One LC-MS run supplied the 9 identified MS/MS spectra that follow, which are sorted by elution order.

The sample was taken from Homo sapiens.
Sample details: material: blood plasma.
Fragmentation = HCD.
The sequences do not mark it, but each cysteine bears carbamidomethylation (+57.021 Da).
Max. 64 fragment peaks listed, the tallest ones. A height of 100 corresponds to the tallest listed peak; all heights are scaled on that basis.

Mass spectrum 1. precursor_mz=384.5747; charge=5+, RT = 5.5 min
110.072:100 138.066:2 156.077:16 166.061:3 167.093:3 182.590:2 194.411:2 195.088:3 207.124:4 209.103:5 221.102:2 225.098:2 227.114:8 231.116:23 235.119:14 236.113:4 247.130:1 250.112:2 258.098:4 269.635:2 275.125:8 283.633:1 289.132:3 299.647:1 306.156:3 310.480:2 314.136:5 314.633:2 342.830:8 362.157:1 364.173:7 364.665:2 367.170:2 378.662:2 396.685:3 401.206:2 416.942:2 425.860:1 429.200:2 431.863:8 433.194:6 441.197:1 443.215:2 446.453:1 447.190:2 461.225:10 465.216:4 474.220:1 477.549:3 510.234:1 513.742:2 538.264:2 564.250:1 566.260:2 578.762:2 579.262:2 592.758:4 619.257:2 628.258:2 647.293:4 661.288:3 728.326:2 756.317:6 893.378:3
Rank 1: HHSHEQHPHGHHPHAH - almost certain
Mods: none | Formula: C82H107N35O21 | Share of listed intensity explained: 81% | Residues the ladder does not order: none
Assigned peaks:
110.072 100 imm(H)
138.066 2 b(2)++
156.077 16 y(1)
166.061 3 ?
167.093 3 internal HG-CO
182.590 2 y(3)++
194.411 2 ?
195.088 3 internal HG
207.124 4 internal HP-CO
209.103 5 y(2)-H2O
221.102 2 ?
225.098 2 internal HS
227.114 8 y(2)
231.116 23 y(4)++
235.119 14 internal HP
236.113 4 ?
247.130 1 a(2)
250.112 2 b(4)++
258.098 4 ?
269.635 2 ?
275.125 8 b(2)
283.633 1 ?
289.132 3 ?
299.647 1 y(5)++
306.156 3 internal PHA
310.480 2 y(8)+++
314.136 5 ?
314.633 2 b(5)++
342.830 8 y(9)+++
362.157 1 b(3)
364.173 7 y(3)
364.665 2 ?
367.170 2 ?
378.662 2 b(6)++
396.685 3 y(7)++
401.206 2 ?
416.942 2 ?
425.860 1 ?
429.200 2 internal HPHG
431.863 8 ?
433.194 6 ?
441.197 1 b(11)+++
443.215 2 y(4)-H2O
446.453 1 ?
447.190 2 b(7)++
461.225 10 y(4)
465.216 4 y(8)++
474.220 1 y(12)+++
477.549 3 ?
510.234 1 ?
513.742 2 y(9)++
538.264 2 ?
564.250 1 b(9)++
566.260 2 internal PHGHH
578.762 2 ?
579.262 2 ?
592.758 4 b(10)++
619.257 2 ?
628.258 2 b(5)
647.293 4 ?
661.288 3 b(11)++
728.326 2 a(6)
756.317 6 b(6)
893.378 3 b(7)

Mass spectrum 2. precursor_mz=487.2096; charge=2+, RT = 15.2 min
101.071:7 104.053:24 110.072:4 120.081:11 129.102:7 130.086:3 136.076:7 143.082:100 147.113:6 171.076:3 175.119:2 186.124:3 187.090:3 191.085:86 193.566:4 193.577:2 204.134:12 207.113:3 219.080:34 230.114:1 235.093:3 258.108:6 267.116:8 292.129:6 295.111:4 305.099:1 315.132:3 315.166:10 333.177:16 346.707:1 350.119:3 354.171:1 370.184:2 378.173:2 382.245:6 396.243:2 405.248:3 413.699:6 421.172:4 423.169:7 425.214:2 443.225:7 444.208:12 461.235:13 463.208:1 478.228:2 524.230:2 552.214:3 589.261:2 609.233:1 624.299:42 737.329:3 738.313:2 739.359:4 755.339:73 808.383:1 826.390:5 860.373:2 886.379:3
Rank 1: SMMYQEGK - almost certain
Mods: none | Formula: C40H64N10O14S2 | Share of listed intensity explained: 70% | Residues the ladder does not order: none
Assigned peaks:
101.071 7 imm(Q)
104.053 24 imm(M)
110.072 4 ?
120.081 11 ?
129.102 7 y(1)-H2O
130.086 3 y(1)-NH3
136.076 7 imm(Y)
143.082 100 ?
147.113 6 y(1)
171.076 3 ?
175.119 2 ?
186.124 3 y(2)-H2O
187.090 3 ?
191.085 86 a(2)
193.566 4 ?
193.577 2 ?
204.134 12 y(2)
207.113 3 ?
219.080 34 b(2)
230.114 1 internal QE-CO
235.093 3 ?
258.108 6 internal QE
267.116 8 internal MY-CO
292.129 6 internal YQ
295.111 4 internal MY
305.099 1 ?
315.132 3 internal QEG
315.166 10 y(3)-H2O
333.177 16 y(3)
346.707 1 ?
350.119 3 b(3)
354.171 1 ?
370.184 2 ?
378.173 2 y(6)++
382.245 6 ?
396.243 2 ?
405.248 3 ?
413.699 6 ?
421.172 4 internal YQE
423.169 7 internal MYQ
425.214 2 ?
443.225 7 y(4)-H2O
444.208 12 y(4)-NH3
461.235 13 y(4)
463.208 1 ?
478.228 2 ?
524.230 2 ?
552.214 3 internal MYQE
589.261 2 ?
609.233 1 ?
624.299 42 y(5)
737.329 3 y(6)-H2O
738.313 2 y(6)-NH3
739.359 4 ?
755.339 73 y(6)
808.383 1 ?
826.390 5 ?
860.373 2 ?
886.379 3 y(7)

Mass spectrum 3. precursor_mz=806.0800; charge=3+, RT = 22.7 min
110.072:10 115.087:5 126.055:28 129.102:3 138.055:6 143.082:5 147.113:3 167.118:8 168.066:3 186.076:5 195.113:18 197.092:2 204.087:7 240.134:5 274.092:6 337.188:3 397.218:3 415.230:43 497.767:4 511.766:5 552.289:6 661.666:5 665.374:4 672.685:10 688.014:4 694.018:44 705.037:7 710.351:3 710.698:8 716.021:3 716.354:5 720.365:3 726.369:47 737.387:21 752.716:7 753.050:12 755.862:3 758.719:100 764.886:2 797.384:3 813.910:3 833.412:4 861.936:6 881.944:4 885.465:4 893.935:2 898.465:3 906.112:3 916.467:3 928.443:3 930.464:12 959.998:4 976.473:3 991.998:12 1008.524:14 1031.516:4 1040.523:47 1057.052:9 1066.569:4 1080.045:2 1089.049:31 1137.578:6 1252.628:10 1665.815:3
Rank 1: AAPPPPVLM[+15.9949]HHGESSQVLHPGNK - almost certain
Mods: oxidation on M9 | Formula: C106H166N32O31S | Share of listed intensity explained: 59% | Residues the ladder does not order: P6-V7, L8-H11, G12-E13, S14-V17, P20-N22
Assigned peaks:
110.072 10 imm(H)
115.087 5 a(2)
126.055 28 ?
129.102 3 y(1)-H2O
138.055 6 ?
143.082 5 b(2)
147.113 3 y(1)
167.118 8 ?
168.066 3 ?
186.076 5 ?
195.113 18 ?
197.092 2 ?
204.087 7 ?
240.134 5 b(3)
274.092 6 ?
337.188 3 b(4)
397.218 3 y(4)-H2O
415.230 43 y(4)
497.767 4 ?
511.766 5 ?
552.289 6 y(5)
661.666 5 ?
665.374 4 y(6)
672.685 10 ?
688.014 4 ?
694.018 44 ?
705.037 7 ?
710.351 3 b(14)-H2O++
710.698 8 ?
716.021 3 ?
716.354 5 ?
720.365 3 ?
726.369 47 y(20)+++
737.387 21 ?
752.716 7 ?
753.050 12 ?
755.862 3 ?
758.719 100 y(21)+++
764.886 2 ?
797.384 3 ?
813.910 3 ?
833.412 4 ?
861.936 6 y(16)-CH4SO++
881.944 4 ?
885.465 4 ?
893.935 2 y(16)++
898.465 3 ?
906.112 3 ?
916.467 3 ?
928.443 3 ?
930.464 12 ?
959.998 4 y(18)-CH4SO++
976.473 3 ?
991.998 12 y(18)++
1008.524 14 y(19)-CH4SO++
1031.516 4 y(19)-H2O++
1040.523 47 y(19)++
1057.052 9 y(20)-CH4SO++
1066.569 4 y(10)
1080.045 2 y(20)-H2O++
1089.049 31 y(20)++
1137.578 6 y(21)++
1252.628 10 y(12)
1665.815 3 ?

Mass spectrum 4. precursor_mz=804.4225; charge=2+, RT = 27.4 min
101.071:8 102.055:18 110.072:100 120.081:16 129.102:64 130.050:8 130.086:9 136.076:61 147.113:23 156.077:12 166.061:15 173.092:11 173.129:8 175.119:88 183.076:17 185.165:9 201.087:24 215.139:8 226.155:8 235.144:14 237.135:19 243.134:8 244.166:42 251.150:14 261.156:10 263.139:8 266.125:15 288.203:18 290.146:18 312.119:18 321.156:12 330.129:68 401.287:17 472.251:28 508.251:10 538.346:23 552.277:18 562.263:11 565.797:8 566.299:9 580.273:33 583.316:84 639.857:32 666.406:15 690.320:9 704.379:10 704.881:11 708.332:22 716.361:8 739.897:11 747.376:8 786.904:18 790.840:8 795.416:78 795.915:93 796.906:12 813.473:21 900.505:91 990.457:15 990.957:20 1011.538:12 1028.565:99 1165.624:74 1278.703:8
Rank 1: EAEIHQSFQHLLR - almost certain
Mods: none | Formula: C71H110N22O21 | Share of listed intensity explained: 72% | Residues the ladder does not order: none
Assigned peaks:
101.071 8 imm(Q)
102.055 18 a(1)
110.072 100 imm(H)
120.081 16 imm(F)
129.102 64 ?
130.050 8 ?
130.086 9 ?
136.076 61 ?
147.113 23 ?
156.077 12 ?
166.061 15 ?
173.092 11 a(2)
173.129 8 ?
175.119 88 y(1)
183.076 17 b(2)-H2O
185.165 9 ?
201.087 24 b(2)
215.139 8 internal EI-CO
226.155 8 ?
235.144 14 ?
237.135 19 ?
243.134 8 internal EI
244.166 42 ?
251.150 14 internal IH
261.156 10 ?
263.139 8 ?
266.125 15 internal HQ
288.203 18 y(2)
290.146 18 ?
312.119 18 b(3)-H2O
321.156 12 ?
330.129 68 b(3)
401.287 17 y(3)
472.251 28 ?
508.251 10 internal EIHQ
538.346 23 y(4)
552.277 18 a(5)
562.263 11 b(5)-H2O
565.797 8 ?
566.299 9 ?
580.273 33 b(5)
583.316 84 y(9)++
639.857 32 y(10)++
666.406 15 y(5)
690.320 9 b(6)-H2O
704.379 10 y(11)++
704.881 11 y(11)++ isotope
708.332 22 b(6)
716.361 8 ?
739.897 11 y(12)++
747.376 8 ?
786.904 18 ?
790.840 8 ?
795.416 78 prec-H2O++
795.915 93 prec-H2O++ isotope
796.906 12 ?
813.473 21 y(6)
900.505 91 y(7)
990.457 15 ?
990.957 20 ?
1011.538 12 y(8)-NH3
1028.565 99 y(8)
1165.624 74 y(9)
1278.703 8 y(10)

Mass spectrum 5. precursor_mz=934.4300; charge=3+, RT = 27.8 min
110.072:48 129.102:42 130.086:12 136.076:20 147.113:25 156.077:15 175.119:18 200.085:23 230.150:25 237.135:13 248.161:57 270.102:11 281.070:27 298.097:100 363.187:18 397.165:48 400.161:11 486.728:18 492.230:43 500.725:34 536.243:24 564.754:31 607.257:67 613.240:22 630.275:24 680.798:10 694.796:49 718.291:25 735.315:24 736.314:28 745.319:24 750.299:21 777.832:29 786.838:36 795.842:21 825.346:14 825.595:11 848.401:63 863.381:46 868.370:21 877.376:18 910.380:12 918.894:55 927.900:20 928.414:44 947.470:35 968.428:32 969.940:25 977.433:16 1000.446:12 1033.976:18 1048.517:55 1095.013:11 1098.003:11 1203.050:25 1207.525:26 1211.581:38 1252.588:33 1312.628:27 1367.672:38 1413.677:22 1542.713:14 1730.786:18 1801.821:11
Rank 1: CHVTDHIHAGMETTYTVLQN[+0.9840]EDTK - highly likely
Mods: deamidation on N20 | Formula: C117H181N33O43S2 | Share of listed intensity explained: 86% | Residues the ladder does not order: C1-H2, T4-D5
Assigned peaks:
110.072 48 imm(H)
129.102 42 y(1)-H2O
130.086 12 y(1)-NH3
136.076 20 imm(Y)
147.113 25 y(1)
156.077 15 ?
175.119 18 ?
200.085 23 ?
230.150 25 y(2)-H2O
237.135 13 internal HV
248.161 57 y(2)
270.102 11 a(2)
281.070 27 ?
298.097 100 b(2)
363.187 18 y(3)
397.165 48 b(3)
400.161 11 ?
486.728 18 ?
492.230 43 y(4)
500.725 34 b(8)++
536.243 24 b(9)++
564.754 31 b(10)++
607.257 67 y(5)
613.240 22 b(5)
630.275 24 b(11)++
680.798 10 ?
694.796 49 b(12)++
718.291 25 y(6)-NH3
735.315 24 y(6)
736.314 28 b(13)-H2O++
745.319 24 b(13)++
750.299 21 b(6)
777.832 29 ?
786.838 36 b(14)-H2O++
795.842 21 b(14)++
825.346 14 ?
825.595 11 ?
848.401 63 y(7)
863.381 46 b(7)
868.370 21 b(15)-H2O++
877.376 18 b(15)++
910.380 12 ?
918.894 55 b(16)-H2O++
927.900 20 b(16)++
928.414 44 prec-H2O+++
947.470 35 y(8)
968.428 32 b(17)-H2O++
969.940 25 y(17)++
977.433 16 b(17)++
1000.446 12 b(8)
1033.976 18 b(18)++
1048.517 55 y(9)
1095.013 11 y(19)++
1098.003 11 b(19)++
1203.050 25 y(21)++
1207.525 26 ?
1211.581 38 y(10)
1252.588 33 y(22)++
1312.628 27 y(11)
1367.672 38 ?
1413.677 22 y(12)
1542.713 14 y(13)
1730.786 18 y(15)
1801.821 11 y(16)

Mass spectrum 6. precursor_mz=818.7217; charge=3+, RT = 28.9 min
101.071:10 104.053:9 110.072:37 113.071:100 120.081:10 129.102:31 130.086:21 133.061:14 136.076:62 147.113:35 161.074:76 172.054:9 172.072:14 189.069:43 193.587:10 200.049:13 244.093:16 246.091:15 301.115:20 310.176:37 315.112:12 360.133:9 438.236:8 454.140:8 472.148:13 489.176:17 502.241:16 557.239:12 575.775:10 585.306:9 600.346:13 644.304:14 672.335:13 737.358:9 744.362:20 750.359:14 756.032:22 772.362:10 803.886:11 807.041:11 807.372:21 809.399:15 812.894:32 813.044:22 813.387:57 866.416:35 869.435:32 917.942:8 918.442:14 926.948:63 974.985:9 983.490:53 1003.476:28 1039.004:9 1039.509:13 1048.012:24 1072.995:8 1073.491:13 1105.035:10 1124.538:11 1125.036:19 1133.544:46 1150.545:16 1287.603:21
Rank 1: GMGNEIDLHTVHFHGHSFQYK - almost certain
Mods: none | Formula: C110H156N32O31S | Share of listed intensity explained: 78% | Residues the ladder does not order: G1-M2, T10-V11
Assigned peaks:
101.071 10 imm(Q)
104.053 9 imm(M)
110.072 37 imm(H)
113.071 100 ?
120.081 10 imm(F)
129.102 31 y(1)-H2O
130.086 21 y(1)-NH3
133.061 14 ?
136.076 62 imm(Y)
147.113 35 y(1)
161.074 76 a(2)
172.054 9 ?
172.072 14 internal GN
189.069 43 b(2)
193.587 10 ?
200.049 13 ?
244.093 16 internal NE
246.091 15 b(3)
301.115 20 internal GNE
310.176 37 y(2)
315.112 12 ?
360.133 9 b(4)
438.236 8 y(3)
454.140 8 ?
472.148 13 b(5)-NH3
489.176 17 b(5)
502.241 16 y(8)++
557.239 12 ?
575.775 10 y(9)++
585.306 9 y(4)
600.346 13 ?
644.304 14 y(10)++
672.335 13 y(5)
737.358 9 ?
744.362 20 y(12)++
750.359 14 ?
756.032 22 y(19)+++
772.362 10 ?
803.886 11 y(13)-H2O++
807.041 11 ?
807.372 21 ?
809.399 15 y(6)
812.894 32 y(13)++
813.044 22 prec-NH3+++
813.387 57 ?
866.416 35 y(7)
869.435 32 y(14)++
917.942 8 y(15)-H2O++
918.442 14 y(15)-NH3++
926.948 63 y(15)++
974.985 9 y(16)-NH3++
983.490 53 y(16)++
1003.476 28 y(8)
1039.004 9 y(17)-H2O++
1039.509 13 y(17)-H2O++ isotope
1048.012 24 y(17)++
1072.995 8 b(19)++
1073.491 13 b(19)++ isotope
1105.035 10 y(18)++
1124.538 11 y(19)-H2O++
1125.036 19 y(19)-NH3++
1133.544 46 y(19)++
1150.545 16 y(9)
1287.603 21 y(10)

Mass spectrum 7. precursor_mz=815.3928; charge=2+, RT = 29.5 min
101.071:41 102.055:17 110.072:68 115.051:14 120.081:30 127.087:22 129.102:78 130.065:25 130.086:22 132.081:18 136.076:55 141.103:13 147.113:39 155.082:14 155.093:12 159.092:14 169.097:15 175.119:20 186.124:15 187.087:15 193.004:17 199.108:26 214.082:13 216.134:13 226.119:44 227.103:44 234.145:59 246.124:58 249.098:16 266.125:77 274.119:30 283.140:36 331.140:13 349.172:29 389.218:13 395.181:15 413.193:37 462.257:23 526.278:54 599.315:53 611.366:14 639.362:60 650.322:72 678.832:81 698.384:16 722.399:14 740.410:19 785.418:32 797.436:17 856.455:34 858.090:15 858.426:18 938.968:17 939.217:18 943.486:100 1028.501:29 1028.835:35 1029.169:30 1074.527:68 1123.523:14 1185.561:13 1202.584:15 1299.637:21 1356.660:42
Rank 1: SWGPQMSASVHLDSK - almost certain
Mods: none | Formula: C70H108N20O23S | Share of listed intensity explained: 57% | Residues the ladder does not order: S1-W2
Assigned peaks:
101.071 41 imm(Q)
102.055 17 ?
110.072 68 imm(H)
115.051 14 ?
120.081 30 ?
127.087 22 internal GP-CO
129.102 78 y(1)-H2O
130.065 25 ?
130.086 22 y(1)-NH3
132.081 18 ?
136.076 55 ?
141.103 13 ?
147.113 39 y(1)
155.082 14 internal GP
155.093 12 ?
159.092 14 imm(W)
169.097 15 ?
175.119 20 ?
186.124 15 ?
187.087 15 ?
193.004 17 ?
199.108 26 ?
214.082 13 ?
216.134 13 y(2)-H2O
226.119 44 internal PQ
227.103 44 ?
234.145 59 y(2)
246.124 58 a(2)
249.098 16 ?
266.125 77 ?
274.119 30 b(2)
283.140 36 internal GPQ
331.140 13 b(3)
349.172 29 y(3)
389.218 13 ?
395.181 15 ?
413.193 37 ?
462.257 23 y(4)
526.278 54 ?
599.315 53 y(5)
611.366 14 ?
639.362 60 ?
650.322 72 y(12)++
678.832 81 y(13)++
698.384 16 y(6)
722.399 14 ?
740.410 19 ?
785.418 32 y(7)
797.436 17 ?
856.455 34 y(8)
858.090 15 ?
858.426 18 ?
938.968 17 ?
939.217 18 ?
943.486 100 y(9)
1028.501 29 ?
1028.835 35 ?
1029.169 30 ?
1074.527 68 y(10)
1123.523 14 ?
1185.561 13 y(11)-NH3
1202.584 15 y(11)
1299.637 21 y(12)
1356.660 42 y(13)

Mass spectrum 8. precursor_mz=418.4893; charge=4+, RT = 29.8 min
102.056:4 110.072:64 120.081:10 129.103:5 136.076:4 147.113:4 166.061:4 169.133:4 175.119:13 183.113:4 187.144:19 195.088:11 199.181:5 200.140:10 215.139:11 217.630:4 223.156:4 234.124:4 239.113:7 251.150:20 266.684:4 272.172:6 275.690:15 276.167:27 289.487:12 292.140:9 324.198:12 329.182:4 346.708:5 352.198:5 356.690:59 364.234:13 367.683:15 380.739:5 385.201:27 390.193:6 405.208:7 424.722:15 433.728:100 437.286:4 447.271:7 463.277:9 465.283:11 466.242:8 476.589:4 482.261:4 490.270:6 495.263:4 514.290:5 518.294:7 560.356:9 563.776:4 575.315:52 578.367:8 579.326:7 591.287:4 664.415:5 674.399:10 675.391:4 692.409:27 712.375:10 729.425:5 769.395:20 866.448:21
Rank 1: LLHTLNLPGHGLETR - almost certain
Mods: none | Formula: C74H123N23O21 | Share of listed intensity explained: 81% | Residues the ladder does not order: none
Assigned peaks:
102.056 4 imm(E)
110.072 64 imm(H)
120.081 10 ?
129.103 5 ?
136.076 4 ?
147.113 4 ?
166.061 4 ?
169.133 4 ?
175.119 13 y(1)
183.113 4 ?
187.144 19 internal TL-CO
195.088 11 internal GH
199.181 5 a(2)
200.140 10 ?
215.139 11 internal TL
217.630 4 ?
223.156 4 internal LH-CO
234.124 4 ?
239.113 7 internal HT
251.150 20 internal LH
266.684 4 ?
272.172 6 ?
275.690 15 ?
276.167 27 y(2)
289.487 12 y(8)+++
292.140 9 internal PGH
324.198 12 ?
329.182 4 internal TLN
346.708 5 b(6)++
352.198 5 internal LHT
356.690 59 y(6)++
364.234 13 b(3)
367.683 15 ?
380.739 5 ?
385.201 27 y(7)++
390.193 6 ?
405.208 7 y(3)
424.722 15 y(8)-H2O++
433.728 100 y(8)++
437.286 4 a(4)
447.271 7 b(4)-H2O
463.277 9 ?
465.283 11 b(4)
466.242 8 internal HTLN
476.589 4 ?
482.261 4 y(13)+++
490.270 6 y(9)++
495.263 4 ?
514.290 5 ?
518.294 7 y(4)
560.356 9 b(5)-H2O
563.776 4 ?
575.315 52 y(5)
578.367 8 b(5)
579.326 7 ?
591.287 4 internal PGHGLE
664.415 5 a(6)
674.399 10 b(6)-H2O
675.391 4 ?
692.409 27 b(6)
712.375 10 y(6)
729.425 5 ?
769.395 20 y(7)
866.448 21 y(8)

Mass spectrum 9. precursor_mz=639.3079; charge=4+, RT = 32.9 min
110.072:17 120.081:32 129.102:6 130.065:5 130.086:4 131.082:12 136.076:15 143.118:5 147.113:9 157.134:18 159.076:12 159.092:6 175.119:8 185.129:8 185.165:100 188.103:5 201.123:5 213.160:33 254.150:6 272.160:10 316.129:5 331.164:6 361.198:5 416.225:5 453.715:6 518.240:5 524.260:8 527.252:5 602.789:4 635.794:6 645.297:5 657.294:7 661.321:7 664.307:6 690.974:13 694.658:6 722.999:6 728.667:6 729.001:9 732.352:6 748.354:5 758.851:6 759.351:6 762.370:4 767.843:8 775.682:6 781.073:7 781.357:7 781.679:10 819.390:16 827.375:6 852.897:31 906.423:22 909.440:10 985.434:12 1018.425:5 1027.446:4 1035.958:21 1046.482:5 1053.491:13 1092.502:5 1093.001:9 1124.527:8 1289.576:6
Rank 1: VLSALTSDNHGATYAFSGTHYWR - almost certain
Mods: none | Formula: C115H164N32O35 | Share of listed intensity explained: 74% | Residues the ladder does not order: V1-L2, S3-A4, S7-N9, G11-Y14
Assigned peaks:
110.072 17 imm(H)
120.081 32 imm(F)
129.102 6 ?
130.065 5 ?
130.086 4 ?
131.082 12 internal SA-CO
136.076 15 imm(Y)
143.118 5 ?
147.113 9 ?
157.134 18 internal AL-CO
159.076 12 internal SA
159.092 6 imm(W)
175.119 8 y(1)
185.129 8 internal AL
185.165 100 a(2)
188.103 5 ?
201.123 5 internal LS
213.160 33 b(2)
254.150 6 internal LSA-H2O
272.160 10 internal LSA
316.129 5 ?
331.164 6 y(4)++
361.198 5 y(2)
416.225 5 ?
453.715 6 y(7)++
518.240 5 y(8)-H2O++
524.260 8 y(3)
527.252 5 y(8)++
602.789 4 ?
635.794 6 ?
645.297 5 ?
657.294 7 y(17)+++
661.321 7 y(4)
664.307 6 ?
690.974 13 y(18)+++
694.658 6 ?
722.999 6 ?
728.667 6 y(19)+++
729.001 9 y(19)+++ isotope
732.352 6 ?
748.354 5 ?
758.851 6 y(13)++
759.351 6 y(13)++ isotope
762.370 4 y(5)
767.843 8 ?
775.682 6 ?
781.073 7 ?
781.357 7 y(21)+++
781.679 10 ?
819.390 16 y(6)
827.375 6 y(14)++
852.897 31 ?
906.423 22 y(7)
909.440 10 ?
985.434 12 y(17)++
1018.425 5 ?
1027.446 4 y(18)-NH3++
1035.958 21 y(18)++
1046.482 5 ?
1053.491 13 y(8)
1092.502 5 y(19)++
1093.001 9 y(19)++ isotope
1124.527 8 y(9)
1289.576 6 ?